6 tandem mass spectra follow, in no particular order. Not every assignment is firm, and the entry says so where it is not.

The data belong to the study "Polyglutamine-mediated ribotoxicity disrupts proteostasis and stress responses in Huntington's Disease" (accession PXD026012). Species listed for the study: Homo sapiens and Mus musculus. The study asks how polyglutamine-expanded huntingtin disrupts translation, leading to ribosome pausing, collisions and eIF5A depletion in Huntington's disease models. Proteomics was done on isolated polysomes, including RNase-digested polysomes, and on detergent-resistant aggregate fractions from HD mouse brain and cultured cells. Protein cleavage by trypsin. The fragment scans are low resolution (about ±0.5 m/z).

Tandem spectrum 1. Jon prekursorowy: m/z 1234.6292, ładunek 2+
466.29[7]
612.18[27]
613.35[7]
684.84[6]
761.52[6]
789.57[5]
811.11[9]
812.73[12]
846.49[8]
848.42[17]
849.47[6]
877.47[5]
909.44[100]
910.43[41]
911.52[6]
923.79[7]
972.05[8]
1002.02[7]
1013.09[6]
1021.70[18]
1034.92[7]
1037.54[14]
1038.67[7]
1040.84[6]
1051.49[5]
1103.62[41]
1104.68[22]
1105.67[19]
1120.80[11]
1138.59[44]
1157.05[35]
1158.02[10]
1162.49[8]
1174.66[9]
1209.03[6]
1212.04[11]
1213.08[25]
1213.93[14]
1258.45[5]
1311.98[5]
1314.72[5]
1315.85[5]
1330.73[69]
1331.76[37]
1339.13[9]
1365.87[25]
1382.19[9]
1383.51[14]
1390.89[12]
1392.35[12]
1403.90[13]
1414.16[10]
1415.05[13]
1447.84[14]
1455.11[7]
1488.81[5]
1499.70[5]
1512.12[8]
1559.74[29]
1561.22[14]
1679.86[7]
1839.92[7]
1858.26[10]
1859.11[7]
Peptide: (+43.01)-LLDFGSLSNLQVTQPTVGM(+15.99)NFK
ID confidence: weak, 40%
Also possible: none
Assigned peaks: 612.18 [y5]; 613.35 [y5 iso1]; 761.52 [a7]; 789.57 [b7]; 848.42 [a8]; 909.44 [y8]; 910.43 [y8 iso1]; 1037.54 [y9]; 1038.67 [y9 iso1]; 1103.62 [b10]; 1104.68 [b10 iso1]; 1138.59 [y10]; 1157.05 [y21^2]; 1330.73 [b12]; 1331.76 [b12 iso1]; 1365.87 [y12]; 1559.74 [b14]; 1679.86 [y15]; 1839.92 [b17-NH3]

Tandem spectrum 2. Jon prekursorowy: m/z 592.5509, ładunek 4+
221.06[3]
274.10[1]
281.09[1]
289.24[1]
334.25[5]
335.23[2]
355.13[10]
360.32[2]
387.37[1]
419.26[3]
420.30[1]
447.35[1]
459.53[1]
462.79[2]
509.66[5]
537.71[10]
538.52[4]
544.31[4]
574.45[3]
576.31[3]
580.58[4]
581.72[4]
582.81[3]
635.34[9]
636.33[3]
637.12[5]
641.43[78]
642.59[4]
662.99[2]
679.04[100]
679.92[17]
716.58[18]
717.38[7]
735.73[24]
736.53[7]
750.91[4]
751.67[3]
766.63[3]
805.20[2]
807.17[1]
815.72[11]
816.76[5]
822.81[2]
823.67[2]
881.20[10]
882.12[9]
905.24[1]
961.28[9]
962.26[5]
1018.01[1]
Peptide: YGIIC(+57.02)MEDLIH(+57.02)EIYTVGKR
ID confidence: weak, 40%
Also possible: YGIIC(+57.02)MEDLIHE(+57.02)IYTVGKR [very weak, 30%]
Same sequence; the site is what is uncertain.
Assigned peaks (top candidate): 221.06 [b2]; 334.25 [b3]; 462.79 [y11^3]; 580.58 [y9^2]; 635.34 [y15-H2O^3 or y15-NH3^3]; 637.12 [y10^2]; 641.43 [y15^3]; 679.04 [y16^3]; 716.58 [y17^3]; 735.73 [y18^3]; 750.91 [y12^2]; 766.63 [b12^2]; 815.72 [y13^2]; 881.20 [y14^2]; 961.28 [y15^2]

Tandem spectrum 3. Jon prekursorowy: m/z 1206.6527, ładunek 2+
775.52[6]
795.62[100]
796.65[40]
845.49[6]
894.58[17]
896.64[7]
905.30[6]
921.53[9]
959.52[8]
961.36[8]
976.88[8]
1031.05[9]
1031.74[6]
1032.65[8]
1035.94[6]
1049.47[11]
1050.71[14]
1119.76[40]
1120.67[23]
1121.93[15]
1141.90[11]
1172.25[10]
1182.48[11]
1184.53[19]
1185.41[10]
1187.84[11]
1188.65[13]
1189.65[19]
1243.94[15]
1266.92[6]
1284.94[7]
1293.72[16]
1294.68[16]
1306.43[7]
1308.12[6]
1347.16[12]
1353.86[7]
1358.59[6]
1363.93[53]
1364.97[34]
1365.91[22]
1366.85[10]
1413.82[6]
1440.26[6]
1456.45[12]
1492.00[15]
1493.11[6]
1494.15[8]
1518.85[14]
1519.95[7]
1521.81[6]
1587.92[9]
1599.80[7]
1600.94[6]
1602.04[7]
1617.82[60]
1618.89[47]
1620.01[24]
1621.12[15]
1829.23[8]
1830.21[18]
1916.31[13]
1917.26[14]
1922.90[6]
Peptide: TYLDWLEQPFPGAVPSLRPLL
ID confidence: strong, 90%
Also possible: none
Theoretical neutral mass: 2411.2889 Da
Assigned peaks: 775.52 [b6-NH3]; 795.62 [y7]; 796.65 [y7 iso1]; 894.58 [y8]; 921.53 [b7]; 1032.65 [b8-NH3]; 1049.47 [b8]; 1119.76 [y11]; 1120.67 [y11 iso1]; 1266.92 [y12]; 1293.72 [b10]; 1294.68 [b10 iso1]; 1363.93 [y13]; 1364.97 [y13 iso1]; 1492.00 [y14]; 1493.11 [y14 iso1]; 1518.85 [b13]; 1519.95 [b13 iso1]; 1599.80 [b14-H2O]; 1617.82 [b14]; 1618.89 [b14 iso1]

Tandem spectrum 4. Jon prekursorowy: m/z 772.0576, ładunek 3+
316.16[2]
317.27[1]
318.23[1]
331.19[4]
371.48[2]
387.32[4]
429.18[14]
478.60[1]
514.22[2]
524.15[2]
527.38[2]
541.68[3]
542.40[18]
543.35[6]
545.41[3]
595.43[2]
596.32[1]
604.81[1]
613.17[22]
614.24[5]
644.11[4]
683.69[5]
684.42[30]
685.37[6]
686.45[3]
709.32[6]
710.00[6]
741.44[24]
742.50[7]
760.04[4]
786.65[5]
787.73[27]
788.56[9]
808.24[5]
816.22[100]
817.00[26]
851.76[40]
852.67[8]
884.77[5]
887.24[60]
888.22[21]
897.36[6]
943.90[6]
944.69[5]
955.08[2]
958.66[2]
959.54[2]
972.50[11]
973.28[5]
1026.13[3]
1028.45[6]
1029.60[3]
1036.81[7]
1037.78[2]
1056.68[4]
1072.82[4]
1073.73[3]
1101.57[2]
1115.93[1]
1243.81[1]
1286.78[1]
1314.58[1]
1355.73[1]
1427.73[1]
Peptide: unassigned

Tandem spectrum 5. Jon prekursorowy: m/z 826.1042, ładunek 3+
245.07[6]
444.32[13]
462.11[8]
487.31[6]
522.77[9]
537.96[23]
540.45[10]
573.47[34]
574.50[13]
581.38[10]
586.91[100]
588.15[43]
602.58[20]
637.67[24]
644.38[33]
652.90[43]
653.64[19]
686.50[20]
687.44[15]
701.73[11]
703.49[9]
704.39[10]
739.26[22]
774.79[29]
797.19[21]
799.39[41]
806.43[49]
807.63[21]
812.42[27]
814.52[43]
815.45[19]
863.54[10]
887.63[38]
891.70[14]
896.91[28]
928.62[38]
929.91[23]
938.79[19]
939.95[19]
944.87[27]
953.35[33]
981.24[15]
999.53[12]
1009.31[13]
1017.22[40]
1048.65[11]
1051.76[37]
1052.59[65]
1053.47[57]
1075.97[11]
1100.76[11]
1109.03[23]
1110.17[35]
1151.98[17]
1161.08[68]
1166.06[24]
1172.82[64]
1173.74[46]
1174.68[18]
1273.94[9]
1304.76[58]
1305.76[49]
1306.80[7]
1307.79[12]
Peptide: (+43.01)-LSMSQLNEKETPFELIEALLK
ID confidence: moderate, 75%
Also possible: none
Assigned peaks: 444.32 [y4 or b4-H2O]; 537.96 [b9^2]; 573.47 [y5]; 574.50 [y5 iso1]; 586.91 [y10^2]; 602.58 [b10^2]; 637.67 [y11^2]; 652.90 [b11^2]; 686.50 [y6]; 703.49 [b6]; 887.63 [y15^2]; 928.62 [y8]; 1017.22 [b17^2]; 1051.76 [y18^2]; 1052.59 [b18^2]; 1161.08 [y20^2]; 1166.06 [b20^2]; 1172.82 [y10]; 1173.74 [y10 iso1]; 1273.94 [y11]; 1304.76 [b11]; 1305.76 [b11 iso1]

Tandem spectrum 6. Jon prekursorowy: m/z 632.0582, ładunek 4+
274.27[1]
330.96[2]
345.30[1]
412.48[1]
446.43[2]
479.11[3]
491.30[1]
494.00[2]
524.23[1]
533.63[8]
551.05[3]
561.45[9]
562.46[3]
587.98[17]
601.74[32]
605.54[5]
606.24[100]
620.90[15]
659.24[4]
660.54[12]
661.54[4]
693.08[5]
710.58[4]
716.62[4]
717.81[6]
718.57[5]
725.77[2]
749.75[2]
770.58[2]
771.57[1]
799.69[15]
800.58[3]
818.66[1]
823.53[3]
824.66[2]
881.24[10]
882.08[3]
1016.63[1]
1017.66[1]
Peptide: (+57.02)-FVDGLMIHSGDPVNYYVDTAVR
ID confidence: very weak, 20%
Also possible: FVDGLM(+57.02)IHSGDPVNYYVDTAVR [very weak, 10%]; FVDGLMIH(+57.02)SGDPVNYYVDTAVR [very weak, 5%]
Same sequence; the site is what is uncertain.
Assigned peaks (top candidate): 551.05 [y9^2]; 561.45 [y5]; 562.46 [y5 iso1]; 606.24 [b11-H2O^2]; 660.54 [y6]; 661.54 [y6 iso1]; 770.58 [b14^2]; 823.53 [y7]; 824.66 [y7 iso1]